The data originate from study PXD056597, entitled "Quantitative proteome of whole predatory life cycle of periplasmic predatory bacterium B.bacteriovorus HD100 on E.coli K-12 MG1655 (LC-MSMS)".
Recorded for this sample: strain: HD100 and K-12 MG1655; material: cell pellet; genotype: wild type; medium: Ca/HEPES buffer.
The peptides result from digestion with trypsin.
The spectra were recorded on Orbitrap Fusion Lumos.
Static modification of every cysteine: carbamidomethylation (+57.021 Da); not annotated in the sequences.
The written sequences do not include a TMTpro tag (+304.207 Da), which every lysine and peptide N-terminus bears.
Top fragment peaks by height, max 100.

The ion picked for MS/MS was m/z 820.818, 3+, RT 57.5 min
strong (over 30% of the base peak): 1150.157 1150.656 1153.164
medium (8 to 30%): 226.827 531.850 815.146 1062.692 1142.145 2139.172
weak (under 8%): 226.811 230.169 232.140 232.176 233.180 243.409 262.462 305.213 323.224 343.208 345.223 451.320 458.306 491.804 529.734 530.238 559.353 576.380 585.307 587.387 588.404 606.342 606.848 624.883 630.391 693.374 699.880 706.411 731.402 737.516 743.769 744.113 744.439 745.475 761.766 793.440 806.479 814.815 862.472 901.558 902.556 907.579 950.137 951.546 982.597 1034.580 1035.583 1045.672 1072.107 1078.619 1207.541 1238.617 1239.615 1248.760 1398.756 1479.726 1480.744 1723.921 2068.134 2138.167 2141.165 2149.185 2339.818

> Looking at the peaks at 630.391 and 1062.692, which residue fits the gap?
The separation is 432.301, consistent with lysine (K) with a TMTpro tag at residue mass 432.302.

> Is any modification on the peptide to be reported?
No modification to report.

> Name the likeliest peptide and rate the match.
- KGGMTEADKATLLGR | 0.99

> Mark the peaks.
mz,ion
232.140,y(2)
305.213,intact tag
345.223,y(3)
458.306,y(4)
491.804,b(4)++
531.850,y(7)++
559.353,y(5)
606.848,b(6)++
624.883,y(9)++
630.391,y(6)
699.880,b(8)++
737.516,b(1)
814.815,precursor-H2O+++
815.146,precursor-NH3+++
862.472,y(14)++
951.546,b(10)++
982.597,b(4)
1045.672,y(7)-NH3
1062.692,y(7)
1248.760,y(9)
1398.756,b(8)
1723.921,y(14)